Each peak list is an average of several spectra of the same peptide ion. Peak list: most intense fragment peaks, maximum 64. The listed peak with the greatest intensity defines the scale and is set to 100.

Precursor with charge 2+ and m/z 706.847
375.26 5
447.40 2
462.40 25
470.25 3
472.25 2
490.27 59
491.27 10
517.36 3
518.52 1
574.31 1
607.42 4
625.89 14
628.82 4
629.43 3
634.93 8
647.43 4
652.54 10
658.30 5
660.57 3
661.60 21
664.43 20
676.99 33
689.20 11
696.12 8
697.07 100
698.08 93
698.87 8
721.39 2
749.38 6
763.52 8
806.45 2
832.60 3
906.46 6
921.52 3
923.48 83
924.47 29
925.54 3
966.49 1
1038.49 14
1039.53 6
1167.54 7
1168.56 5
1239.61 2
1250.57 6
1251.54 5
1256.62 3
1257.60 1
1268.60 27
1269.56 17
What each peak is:
mz,ion
447.40,y2
607.42,y3
664.43,y4
763.52,y5
923.48,y6
1038.49,y7
1167.54,y8
375.26,b2
490.27,b3
749.38,b5
806.45,b6
966.49,b7
647.43,y4-NH3
906.46,y6-NH3
472.25,b3-H2O
462.40,y6++ or a3
491.27,b3 M+1
924.47,y6 M+1
1039.53,y7 M+1
1168.56,y8 M+1
Proposed peptides:
- [+144.1021]-TEDC[+57.0215]VGC[+57.0215]K[+144.1021]R - confident, 99%
Modified residues: an iTRAQ 4-plex tag on the N-terminus, carbamidomethylation on C4, carbamidomethylation on C7 and an iTRAQ 4-plex tag on K8
Molecular formula: C50[13C]6H97N17[15N]2O19S2
Bond coverage: 7 of 8
Species: Arabidopsis thaliana
Residues whose order the peaks leave open: K8-R9

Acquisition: The sample material stems from Arabidopsis thaliana. Fragmentation was carried out by CID. The fragment scans are low resolution (about ±0.5 m/z).